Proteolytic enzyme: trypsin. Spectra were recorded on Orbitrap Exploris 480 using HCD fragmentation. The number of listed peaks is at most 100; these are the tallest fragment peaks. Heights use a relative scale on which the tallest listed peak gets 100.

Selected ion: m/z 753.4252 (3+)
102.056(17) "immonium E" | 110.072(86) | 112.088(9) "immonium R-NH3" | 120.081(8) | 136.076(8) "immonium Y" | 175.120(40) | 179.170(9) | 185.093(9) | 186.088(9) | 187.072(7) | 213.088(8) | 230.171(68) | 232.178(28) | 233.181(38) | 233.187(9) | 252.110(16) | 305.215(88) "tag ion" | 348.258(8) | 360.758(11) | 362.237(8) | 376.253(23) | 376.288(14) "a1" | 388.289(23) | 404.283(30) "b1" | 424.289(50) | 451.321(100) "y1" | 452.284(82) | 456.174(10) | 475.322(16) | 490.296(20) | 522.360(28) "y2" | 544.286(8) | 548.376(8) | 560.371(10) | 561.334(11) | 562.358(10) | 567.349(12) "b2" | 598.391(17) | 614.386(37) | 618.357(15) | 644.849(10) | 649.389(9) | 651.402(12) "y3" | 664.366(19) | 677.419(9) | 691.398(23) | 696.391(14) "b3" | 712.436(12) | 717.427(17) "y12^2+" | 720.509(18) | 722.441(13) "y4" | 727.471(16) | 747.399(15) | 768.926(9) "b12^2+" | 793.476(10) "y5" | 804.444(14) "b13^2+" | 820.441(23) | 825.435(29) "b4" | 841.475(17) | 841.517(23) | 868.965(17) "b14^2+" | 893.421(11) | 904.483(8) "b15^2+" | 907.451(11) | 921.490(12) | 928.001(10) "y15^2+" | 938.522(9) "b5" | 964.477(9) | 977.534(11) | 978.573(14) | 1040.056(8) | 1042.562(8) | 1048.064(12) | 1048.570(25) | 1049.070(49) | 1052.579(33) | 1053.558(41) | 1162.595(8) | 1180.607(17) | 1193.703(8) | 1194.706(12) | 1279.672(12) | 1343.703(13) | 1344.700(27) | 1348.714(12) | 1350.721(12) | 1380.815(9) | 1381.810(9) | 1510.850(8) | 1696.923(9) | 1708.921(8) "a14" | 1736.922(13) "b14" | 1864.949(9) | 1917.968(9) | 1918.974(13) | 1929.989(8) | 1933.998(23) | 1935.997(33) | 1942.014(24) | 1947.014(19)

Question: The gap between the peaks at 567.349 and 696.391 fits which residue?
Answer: The gap equals 129.042 and corresponds to glutamate (E), which has a residue mass of 129.043.

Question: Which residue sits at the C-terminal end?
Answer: The residue is lysine (K).

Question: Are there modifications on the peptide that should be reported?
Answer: Yes, namely a TMTpro tag on the N-terminus and a TMTpro tag on K16.

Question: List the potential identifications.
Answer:
- [TMTpro]-VYEELRATGAAAAEAK[TMTpro]: probable
Looks chimeric with: [TMTpro]-ANAGEESVMNLDK[TMTpro]LR, 3+, precursor 752.42. Ions: 175.120 y1 | 490.296 b2 | 561.334 b3 | 618.357 b4 | 720.509 y3 | 747.399 b5 | 1193.703 y7